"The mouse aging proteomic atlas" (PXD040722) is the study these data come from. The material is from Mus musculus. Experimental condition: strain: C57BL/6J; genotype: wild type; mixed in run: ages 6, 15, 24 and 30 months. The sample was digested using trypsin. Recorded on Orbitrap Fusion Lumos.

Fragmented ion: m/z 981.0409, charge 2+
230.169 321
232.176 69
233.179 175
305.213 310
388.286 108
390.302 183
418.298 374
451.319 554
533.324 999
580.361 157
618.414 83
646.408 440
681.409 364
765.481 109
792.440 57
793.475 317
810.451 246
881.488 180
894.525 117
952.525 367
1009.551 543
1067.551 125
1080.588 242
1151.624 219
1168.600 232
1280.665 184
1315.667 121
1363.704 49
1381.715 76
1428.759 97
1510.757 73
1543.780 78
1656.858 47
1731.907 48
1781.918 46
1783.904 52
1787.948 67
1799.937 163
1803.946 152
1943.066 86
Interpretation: (tmtpro)-LDLFTDAAETEK(tmtpro) (near certain)
PTMs: a TMTpro tag on the N-terminus and a TMTpro tag on K12
Calculated mass: 1960.0650 Da
Precursor error: +1.1 ppm
Bonds covered: 11 of 11
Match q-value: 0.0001
Species: Mus musculus
Measured neutral mass: 1960.067 Da
Order not shown by the fragments: none
Marked peaks: y1 +K(tmtpro) (451.319), y2 +E (580.361), y3 +T (681.409), y4 +E (810.451), y5 +A (881.488), y6 +A (952.525), y7 +D (1067.551), y8 +T (1168.600), y9 +F (1315.667), y10 +L (1428.759), y11 +D (1543.780), b1 +(tmtpro)-L (418.298), b2 +D (533.324), b3 +L (646.408), b4 +F (793.475), b5 +T (894.525), b6 +D (1009.551), b7 +A (1080.588), b8 +A (1151.624), b9 +E (1280.665), b10 +T (1381.715), b11 +E (1510.757), y4-H2O (792.440), b10-H2O (1363.704), a1 (390.302), a3 (618.414), a4 (765.481), whole tag (305.213)